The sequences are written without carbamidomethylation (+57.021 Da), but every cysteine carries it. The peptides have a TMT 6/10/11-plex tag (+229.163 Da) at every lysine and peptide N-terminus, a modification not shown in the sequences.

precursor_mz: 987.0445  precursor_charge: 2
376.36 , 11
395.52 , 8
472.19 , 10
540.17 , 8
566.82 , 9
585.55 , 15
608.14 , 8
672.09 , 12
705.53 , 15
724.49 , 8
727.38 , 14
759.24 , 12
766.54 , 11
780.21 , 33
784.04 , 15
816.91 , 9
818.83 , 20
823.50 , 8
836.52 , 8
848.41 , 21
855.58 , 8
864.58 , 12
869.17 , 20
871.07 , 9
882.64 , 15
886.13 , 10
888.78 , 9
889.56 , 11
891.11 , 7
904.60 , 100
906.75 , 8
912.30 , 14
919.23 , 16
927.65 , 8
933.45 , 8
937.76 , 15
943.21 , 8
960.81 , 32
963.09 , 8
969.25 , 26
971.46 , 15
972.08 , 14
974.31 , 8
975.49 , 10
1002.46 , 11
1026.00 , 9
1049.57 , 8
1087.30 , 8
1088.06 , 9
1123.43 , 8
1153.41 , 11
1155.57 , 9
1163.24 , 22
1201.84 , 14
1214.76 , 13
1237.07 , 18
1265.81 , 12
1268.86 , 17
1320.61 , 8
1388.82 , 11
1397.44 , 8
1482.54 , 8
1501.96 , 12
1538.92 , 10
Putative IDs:
#1 EIISSPDPSLQGLQLF (prob. 85%)
#2 other (prob. 15%)
Molecular formula: C87[13C]4H146N19[15N]O28; Theoretical neutral mass: 1972.0720 Da; Mass error: +1.2 ppm; Explained intensity: 17%; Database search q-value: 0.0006; Protein: Exportin-1/Importin-beta-like domain-containing protein (PAPYR_7513, A0ABQ8UFC4); Order not fixed by the main ion series: E1-I2, P6-D7, P8-S9, Q11-F16
Annotated peaks: 705.53: y6; 818.83: y7; 1002.46: y9; 1214.76: y11; 1388.82: y13; 1501.96: y14; 472.19: b2; 585.55: b3; 971.46: b7; 1155.57: b9; 1268.86: b10

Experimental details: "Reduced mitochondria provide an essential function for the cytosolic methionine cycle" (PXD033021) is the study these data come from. Sample: Paratrimastix pyriformis. Sample details: material: cells; tmt channels: differential centrifugation subcellular fractions (LOPIT). The digestion used trypsin. Spectra from Orbitrap Fusion, fragmentation method CID. Low-resolution MS/MS; allow 0.5 m/z on fragment masses.